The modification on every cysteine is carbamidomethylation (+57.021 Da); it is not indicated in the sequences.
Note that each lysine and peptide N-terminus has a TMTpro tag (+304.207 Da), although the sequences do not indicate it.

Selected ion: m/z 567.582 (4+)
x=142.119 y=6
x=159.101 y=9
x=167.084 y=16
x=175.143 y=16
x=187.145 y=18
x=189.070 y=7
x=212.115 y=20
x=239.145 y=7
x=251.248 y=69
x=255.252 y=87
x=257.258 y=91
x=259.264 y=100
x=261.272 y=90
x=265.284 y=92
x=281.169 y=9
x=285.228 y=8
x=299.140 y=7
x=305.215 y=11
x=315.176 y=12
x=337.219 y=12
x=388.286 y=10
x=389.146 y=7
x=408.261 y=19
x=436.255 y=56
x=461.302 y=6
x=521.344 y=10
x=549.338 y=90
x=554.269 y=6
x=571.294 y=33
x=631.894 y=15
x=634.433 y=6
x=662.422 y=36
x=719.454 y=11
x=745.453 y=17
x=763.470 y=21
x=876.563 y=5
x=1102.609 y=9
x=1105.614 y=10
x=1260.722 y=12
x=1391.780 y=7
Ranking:
- MLITIMGTVKPNANR: 0.99
Calculated mass: 2266.3151 Da
Share of listed intensity explained: 30%
Backbone bonds with an ion: 7 of 14
Species: Cricetulus griseus
Neutral mass: 2266.299 Da
Annotation:
x=142.119 y=6 <n/a>
x=159.101 y=9 <n/a>
x=167.084 y=16 <n/a>
x=175.143 y=16 <n/a>
x=187.145 y=18 <n/a>
x=189.070 y=7 <n/a>
x=212.115 y=20 <n/a>
x=239.145 y=7 <n/a>
x=251.248 y=69 <n/a>
x=255.252 y=87 <n/a>
x=257.258 y=91 <n/a>
x=259.264 y=100 <n/a>
x=261.272 y=90 <n/a>
x=265.284 y=92 <n/a>
x=281.169 y=9 <n/a>
x=285.228 y=8 <n/a>
x=299.140 y=7 <n/a>
x=305.215 y=11 <cleaved tag>
x=315.176 y=12 <n/a>
x=337.219 y=12 <n/a>
x=388.286 y=10 <n/a>
x=389.146 y=7 <n/a>
x=408.261 y=19 <a1>
x=436.255 y=56 <b1>
x=461.302 y=6 <n/a>
x=521.344 y=10 <a2>
x=549.338 y=90 <b2>
x=554.269 y=6 <y5-NH3>
x=571.294 y=33 <y5>
x=631.894 y=15 <n/a>
x=634.433 y=6 <a3>
x=662.422 y=36 <b3>
x=719.454 y=11 <n/a>
x=745.453 y=17 <b4-H2O>
x=763.470 y=21 <b4>
x=876.563 y=5 <n/a>
x=1102.609 y=9 <n/a>
x=1105.614 y=10 <n/a>
x=1260.722 y=12 <y9>
x=1391.780 y=7 <y10>

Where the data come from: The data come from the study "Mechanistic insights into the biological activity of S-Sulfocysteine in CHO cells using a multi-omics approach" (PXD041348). Organism of origin: Cricetulus griseus. The study examines how S-sulfocysteine, a cysteine derivative used in feeds, is taken up and metabolized by antibody-producing CHO-K1 GS cells during a fed-batch process. Cells fed cysteine or S-sulfocysteine were sampled over culture days for metabolomics and TMT-based proteomics. These runs are high-pH fractions of one TMT-multiplexed day-10 proteome sample. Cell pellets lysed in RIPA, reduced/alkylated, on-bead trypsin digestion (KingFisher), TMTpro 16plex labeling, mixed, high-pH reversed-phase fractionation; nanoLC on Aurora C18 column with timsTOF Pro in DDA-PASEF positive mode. Sample details: run type: fraction series; strain: CHO-K1 GS; material: cells; extract: tryptic peptides, high pH reversed-phase fraction; fraction: fraction 4. Protease used: trypsin. Tandem mass spectra were obtained on timsTOF Pro.